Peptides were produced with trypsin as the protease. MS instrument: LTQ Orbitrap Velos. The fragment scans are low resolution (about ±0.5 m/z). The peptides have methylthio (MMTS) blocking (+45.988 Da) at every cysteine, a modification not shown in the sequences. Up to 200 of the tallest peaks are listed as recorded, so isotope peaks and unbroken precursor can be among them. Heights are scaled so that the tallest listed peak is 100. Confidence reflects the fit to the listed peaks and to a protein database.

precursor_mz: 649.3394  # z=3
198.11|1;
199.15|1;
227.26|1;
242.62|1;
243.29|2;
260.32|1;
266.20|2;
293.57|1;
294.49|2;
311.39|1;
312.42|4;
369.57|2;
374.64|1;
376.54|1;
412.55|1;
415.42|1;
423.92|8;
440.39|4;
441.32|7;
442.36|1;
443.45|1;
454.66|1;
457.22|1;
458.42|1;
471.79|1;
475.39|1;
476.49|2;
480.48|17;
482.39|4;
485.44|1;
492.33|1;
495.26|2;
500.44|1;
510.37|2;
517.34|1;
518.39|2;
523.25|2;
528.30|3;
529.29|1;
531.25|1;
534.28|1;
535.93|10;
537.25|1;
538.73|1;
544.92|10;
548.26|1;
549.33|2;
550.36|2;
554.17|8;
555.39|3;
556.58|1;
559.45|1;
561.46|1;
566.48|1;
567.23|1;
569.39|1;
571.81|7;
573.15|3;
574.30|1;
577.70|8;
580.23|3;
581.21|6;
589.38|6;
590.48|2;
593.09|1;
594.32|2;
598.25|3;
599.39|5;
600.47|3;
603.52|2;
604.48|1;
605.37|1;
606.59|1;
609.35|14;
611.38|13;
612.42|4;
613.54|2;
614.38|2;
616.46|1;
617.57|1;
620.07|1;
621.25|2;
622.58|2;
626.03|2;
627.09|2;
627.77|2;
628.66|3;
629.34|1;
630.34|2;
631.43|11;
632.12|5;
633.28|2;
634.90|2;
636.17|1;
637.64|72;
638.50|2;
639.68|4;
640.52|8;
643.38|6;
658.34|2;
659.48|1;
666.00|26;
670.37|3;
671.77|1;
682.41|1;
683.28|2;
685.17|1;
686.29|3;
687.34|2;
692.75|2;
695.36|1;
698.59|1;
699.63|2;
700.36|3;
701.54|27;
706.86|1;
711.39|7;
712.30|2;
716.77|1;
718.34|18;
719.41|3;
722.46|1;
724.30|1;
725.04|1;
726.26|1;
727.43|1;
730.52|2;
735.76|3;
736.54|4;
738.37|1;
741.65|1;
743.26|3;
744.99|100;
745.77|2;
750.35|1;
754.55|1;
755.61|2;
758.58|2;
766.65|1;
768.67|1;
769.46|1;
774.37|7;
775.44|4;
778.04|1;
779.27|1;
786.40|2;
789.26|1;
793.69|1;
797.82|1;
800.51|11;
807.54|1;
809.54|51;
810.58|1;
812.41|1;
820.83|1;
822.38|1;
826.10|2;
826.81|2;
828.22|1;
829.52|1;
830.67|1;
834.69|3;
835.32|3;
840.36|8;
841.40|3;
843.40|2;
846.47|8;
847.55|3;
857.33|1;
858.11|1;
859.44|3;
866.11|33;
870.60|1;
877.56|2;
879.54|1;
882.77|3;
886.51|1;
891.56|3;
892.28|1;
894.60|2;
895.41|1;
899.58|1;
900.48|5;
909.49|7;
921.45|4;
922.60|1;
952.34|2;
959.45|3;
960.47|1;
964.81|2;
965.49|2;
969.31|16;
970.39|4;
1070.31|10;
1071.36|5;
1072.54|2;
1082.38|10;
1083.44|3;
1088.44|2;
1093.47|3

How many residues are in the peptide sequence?
Number of residues: 17.

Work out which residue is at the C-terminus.
Lysine, K.

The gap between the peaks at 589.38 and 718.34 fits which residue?
The two peaks differ by 128.96; this matches glutamate (E), residue mass 129.04.

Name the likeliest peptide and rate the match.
{"QSLESALEEIKENTNLK": "99%"}

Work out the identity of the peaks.
423.92 y7++; 480.48 y8++; 535.93 y9-H2O++; 544.92 y9++; 589.38 y5+; 590.48 y5+ 13C; 598.25 b6-H2O+; 609.35 y10++; 666.00 y11++; 700.36 y6-H2O+; 701.54 y12++; 711.39 b7-H2O+; 718.34 y6+; 719.41 y6+ 13C; 744.99 y13++; 800.51 y14-H2O++; 809.54 y14++; 846.47 y7+; 847.55 y7+ 13C; 866.11 y15++; 909.49 y16++; 959.45 y8+; 960.47 y8+ 13C; 969.31 b9-H2O+; 970.39 b9-H2O+ 13C; 1082.38 b10-H2O+; 1083.44 b10-H2O+ 13C

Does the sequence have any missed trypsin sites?
Missed cleavage count: 1; located after K11.